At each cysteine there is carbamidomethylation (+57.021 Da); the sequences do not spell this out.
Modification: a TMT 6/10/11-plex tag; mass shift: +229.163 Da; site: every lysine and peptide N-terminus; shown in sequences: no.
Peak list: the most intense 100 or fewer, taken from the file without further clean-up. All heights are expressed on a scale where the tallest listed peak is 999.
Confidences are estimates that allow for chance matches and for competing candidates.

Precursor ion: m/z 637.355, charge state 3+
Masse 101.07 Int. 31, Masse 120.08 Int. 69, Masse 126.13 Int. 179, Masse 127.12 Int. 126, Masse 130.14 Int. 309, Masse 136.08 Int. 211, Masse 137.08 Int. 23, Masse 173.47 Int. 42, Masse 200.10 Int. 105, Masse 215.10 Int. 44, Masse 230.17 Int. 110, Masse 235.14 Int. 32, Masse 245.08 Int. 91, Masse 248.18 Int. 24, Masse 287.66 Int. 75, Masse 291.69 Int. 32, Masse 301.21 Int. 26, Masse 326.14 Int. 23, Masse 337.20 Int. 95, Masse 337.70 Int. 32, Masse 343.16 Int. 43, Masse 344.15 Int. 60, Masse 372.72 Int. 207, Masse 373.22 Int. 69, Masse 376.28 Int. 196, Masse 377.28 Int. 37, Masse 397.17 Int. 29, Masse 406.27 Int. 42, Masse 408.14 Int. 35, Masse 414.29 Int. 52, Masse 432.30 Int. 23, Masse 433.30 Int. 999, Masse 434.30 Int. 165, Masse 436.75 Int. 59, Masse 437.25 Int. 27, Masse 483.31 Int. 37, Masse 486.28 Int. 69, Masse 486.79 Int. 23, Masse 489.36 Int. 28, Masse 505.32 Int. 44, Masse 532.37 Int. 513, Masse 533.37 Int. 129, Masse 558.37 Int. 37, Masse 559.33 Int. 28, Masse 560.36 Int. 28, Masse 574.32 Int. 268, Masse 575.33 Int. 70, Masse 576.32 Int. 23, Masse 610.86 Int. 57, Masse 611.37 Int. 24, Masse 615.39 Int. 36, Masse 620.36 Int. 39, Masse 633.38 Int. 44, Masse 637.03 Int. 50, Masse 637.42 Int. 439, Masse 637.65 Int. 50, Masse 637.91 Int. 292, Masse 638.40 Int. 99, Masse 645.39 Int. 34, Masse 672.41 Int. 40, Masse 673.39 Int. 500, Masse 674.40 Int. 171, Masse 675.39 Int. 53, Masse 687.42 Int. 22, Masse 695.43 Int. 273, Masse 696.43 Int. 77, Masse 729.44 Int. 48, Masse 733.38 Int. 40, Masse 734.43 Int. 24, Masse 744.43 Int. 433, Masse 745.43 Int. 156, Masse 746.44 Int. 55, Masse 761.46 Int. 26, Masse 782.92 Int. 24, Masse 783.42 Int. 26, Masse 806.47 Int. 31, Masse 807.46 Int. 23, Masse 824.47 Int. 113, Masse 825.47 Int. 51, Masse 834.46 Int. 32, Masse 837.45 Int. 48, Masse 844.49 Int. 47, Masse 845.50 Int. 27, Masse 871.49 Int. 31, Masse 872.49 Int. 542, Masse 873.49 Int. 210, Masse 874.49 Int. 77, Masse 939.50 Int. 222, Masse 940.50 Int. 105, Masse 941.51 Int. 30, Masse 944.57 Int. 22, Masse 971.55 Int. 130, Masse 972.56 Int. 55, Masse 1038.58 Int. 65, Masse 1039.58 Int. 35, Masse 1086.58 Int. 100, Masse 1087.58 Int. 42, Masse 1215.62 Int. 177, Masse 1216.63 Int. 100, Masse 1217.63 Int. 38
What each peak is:
y1: 376.28
y2: 433.30
y3: 532.37
y4: 695.43
y5: 824.47
y6: 939.50
y7: 1038.58
b1: 301.21
b2: 414.29
b3: 574.32
b4: 673.39
b5: 744.43
b6: 872.49
b7: 971.55
b8: 1086.58
b9: 1215.62
y5-H2O: 806.47
a4: 645.39
internal-AQ: 200.10
internal-VD: 215.10
internal-DE: 245.08
internal-VDE-H2O: 326.14
internal-QVD: 343.16
internal-VDE: 344.15
internal-DEY: 408.14
Q immonium: 101.07
Y immonium: 136.08
intact tag: 230.17
tag reporter: 126.13
tag reporter: 127.12
tag reporter: 130.14
Y immonium M+1: 137.08
y1 M+1: 377.28
y2 M+1: 434.30
y3 M+1: 533.37
b3 M+1: 575.33
b4 M+1: 674.40
y4 M+1: 696.43
b5 M+1: 745.43
b5 M+2: 746.44
y5 M+1: 825.47
b6 M+1: 873.49
b6 M+2: 874.49
y6 M+1: 940.50
y6 M+2: 941.51
b7 M+1: 972.56
y7 M+1: 1039.58
b8 M+1: 1087.58
b9 M+1: 1216.63
b9 M+2: 1217.63
Peptide: ALCVAQVDEYVGK, 0.99
Molecular formula: C79[13C]8H142N18[15N]2O25S; Explained intensity: 73%; Cleavages seen: 12 of 12; Source protein: Proton pump-interactor 1 (CHLRE_03g194350v5, A0A2K3DYI3); Protein positions: 324-336

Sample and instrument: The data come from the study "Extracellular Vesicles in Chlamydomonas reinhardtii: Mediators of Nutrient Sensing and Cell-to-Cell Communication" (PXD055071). The sample was obtained from Chlamydomonas reinhardtii. The sample: material: extracellular vesicles from culture medium. Enzymatic digestion was performed using trypsin. The instrument was Orbitrap Fusion, and the fragmentation method was HCD.